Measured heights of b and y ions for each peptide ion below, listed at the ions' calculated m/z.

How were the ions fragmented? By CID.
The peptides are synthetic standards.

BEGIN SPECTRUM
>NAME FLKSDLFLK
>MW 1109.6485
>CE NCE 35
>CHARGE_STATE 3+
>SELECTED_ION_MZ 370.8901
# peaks
147.113 : 0.080 y1 / 195.131 : 0.030 b3(2+) / 204.136 : 0.140 y3(2+) / 238.647 : 0.020 b4(2+) / 260.197 : 0.310 y2
261.160 : 0.220 b2 / 296.160 : 0.270 b5(2+) / 318.192 : 0.010 y5(2+) / 352.703 : 0.510 b6(2+) / 361.708 : 0.380 y6(2+)
407.265 : 0.790 y3 / 425.755 : 0.730 y7(2+) / 426.237 : 0.340 b7(2+) / 476.287 : 0.030 b4 / 482.779 : 1.000 b8(2+)
520.349 : 0.110 y4 / 591.314 : 0.260 b5 / 635.376 : 0.010 y5 / 704.398 : 0.170 b6 / 722.408 : 0.060 y6
851.466 : 0.040 b7
END SPECTRUM

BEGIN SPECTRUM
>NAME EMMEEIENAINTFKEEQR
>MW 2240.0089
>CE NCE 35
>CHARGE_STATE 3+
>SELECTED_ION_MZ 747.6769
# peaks
261.090 : 0.120 b2 / 303.178 : 0.030 y2 / 345.182 : 0.020 y5(2+) / 392.131 : 0.020 b3 / 418.717 : 0.020 y6(2+)
432.220 : 0.020 y3 / 469.241 : 0.080 y7(2+) / 521.173 : 0.030 b4 / 526.262 : 0.230 y8(2+) / 561.263 : 0.030 y4
582.804 : 0.150 y9(2+) / 618.323 : 0.130 y10(2+) / 650.216 : 0.040 b5 / 675.344 : 0.260 y11(2+) / 689.358 : 0.030 y5
739.865 : 0.350 y12(2+) / 763.300 : 0.020 b6 / 796.407 : 0.980 y13(2+) / 860.929 : 1.000 y14(2+) / 892.343 : 0.020 b7
905.405 : 0.010 b15(2+) / 925.450 : 0.620 y15(2+) / 937.474 : 0.010 y7 / 990.970 : 0.490 y16(2+) / 1006.386 : 0.010 b8
1033.956 : 0.030 b17(2+) / 1051.517 : 0.020 y8 / 1056.490 : 0.020 y17(2+) / 1235.638 : 0.020 y10
END SPECTRUM

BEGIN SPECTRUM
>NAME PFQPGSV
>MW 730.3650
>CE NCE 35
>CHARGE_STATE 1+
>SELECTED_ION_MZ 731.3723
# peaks
245.128 : 0.110 b2 / 262.140 : 0.020 y3 / 359.193 : 0.470 y4 / 373.187 : 1.000 b3 / 470.240 : 0.050 b4
487.251 : 0.120 y5 / 527.261 : 0.040 b5 / 614.293 : 0.250 b6
END SPECTRUM

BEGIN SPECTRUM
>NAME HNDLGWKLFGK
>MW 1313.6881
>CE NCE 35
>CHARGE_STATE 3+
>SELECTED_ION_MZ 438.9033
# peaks
147.113 : 0.010 y1 / 204.134 : 0.020 y2 / 252.109 : 0.030 b2 / 296.694 : 0.010 y5(2+) / 351.203 : 0.040 y3
367.136 : 0.370 b3 / 389.734 : 0.050 y6(2+) / 418.245 : 0.060 y7(2+) / 464.287 : 0.110 y4 / 474.787 : 1.000 y8(2+)
480.220 : 0.030 b4 / 482.754 : 0.030 b8(2+) / 532.300 : 0.020 y9(2+) / 537.242 : 0.070 b5 / 556.288 : 0.030 b9(2+)
584.799 : 0.040 b10(2+) / 589.322 : 0.130 y10(2+) / 592.382 : 0.060 y5 / 723.321 : 0.090 b6 / 778.461 : 0.020 y6
835.482 : 0.030 y7 / 851.416 : 0.010 b7
END SPECTRUM

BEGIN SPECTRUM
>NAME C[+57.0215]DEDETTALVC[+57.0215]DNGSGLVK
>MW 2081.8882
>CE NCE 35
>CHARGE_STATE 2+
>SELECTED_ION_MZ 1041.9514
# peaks
405.107 : 0.030 b3 / 416.287 : 0.040 y4 / 503.319 : 0.030 y5 / 520.134 : 0.080 b4 / 560.340 : 0.060 y6
649.177 : 0.050 b5 / 674.383 : 0.120 y7 / 750.225 : 0.050 b6 / 782.388 : 0.010 y15(2+) / 789.410 : 0.140 y8
839.901 : 0.010 y16(2+) / 851.272 : 0.060 b7 / 904.423 : 0.240 y17(2+) / 922.309 : 0.210 b8 / 949.441 : 1.000 y9
961.936 : 0.010 y18(2+) / 1048.509 : 0.400 y10 / 1134.462 : 0.340 b10 / 1161.593 : 0.540 y11 / 1232.630 : 0.280 y12
1294.493 : 0.050 b11 / 1333.678 : 0.200 y13 / 1409.520 : 0.050 b12 / 1434.726 : 0.170 y14 / 1523.562 : 0.020 b13
1563.768 : 0.060 y15 / 1580.584 : 0.010 b14 / 1678.795 : 0.040 y16 / 1807.838 : 0.010 y17 / 1837.721 : 0.030 b17
1936.790 : 0.050 b18
END SPECTRUM

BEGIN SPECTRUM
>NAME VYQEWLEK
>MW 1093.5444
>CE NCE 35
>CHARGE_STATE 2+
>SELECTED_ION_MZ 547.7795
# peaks
263.139 : 0.270 b2 / 276.155 : 0.050 y2 / 389.239 : 0.060 y3 / 391.198 : 0.100 b3 / 416.714 : 0.090 y6(2+)
498.245 : 0.190 y7(2+) / 520.240 : 0.120 b4 / 575.319 : 0.120 y4 / 704.361 : 0.320 y5 / 706.320 : 0.040 b5
819.404 : 0.060 b6 / 832.420 : 1.000 y6 / 948.446 : 0.090 b7 / 995.483 : 0.100 y7
END SPECTRUM